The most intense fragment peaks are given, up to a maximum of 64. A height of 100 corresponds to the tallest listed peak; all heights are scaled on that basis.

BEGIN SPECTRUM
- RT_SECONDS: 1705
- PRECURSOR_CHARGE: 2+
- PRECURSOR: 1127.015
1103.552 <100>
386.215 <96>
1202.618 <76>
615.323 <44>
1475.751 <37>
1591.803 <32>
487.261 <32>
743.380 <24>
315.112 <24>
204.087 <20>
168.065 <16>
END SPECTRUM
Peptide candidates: {"GQGPC[Carbamidomethyl]YDSSVVSSSVQGATPGGR": 0.90}
Molecular formula: C91H145N29O36S
Intensity explained: 86%
Cleavages seen: 7 of 22
Measured neutral mass: 2252.015 Da
Residues whose order the peaks leave open: G1-D7, S8-V10, S12-V15, G17-A18, P20-R23
Fragment annotation: 315.112: internal-GPC[Carbamidomethyl], 386.215: y4, 487.261: y5, 615.323: y7, 743.380: y8, 1103.552: y12, 1202.618: y13, 1475.751: y16

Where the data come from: The sample was taken from Mus musculus. EVs isolated from conditioned media of GAN-KP cells; proteins analysed by LC-MS/MS on a Q Exactive and searched against SwissProt Mus musculus. Conditions of this sample: strain: GAN-KP gastric cancer cells; material: extracellular vesicles from conditioned medium. The digestion used trypsin. Source instrument: Q Exactive.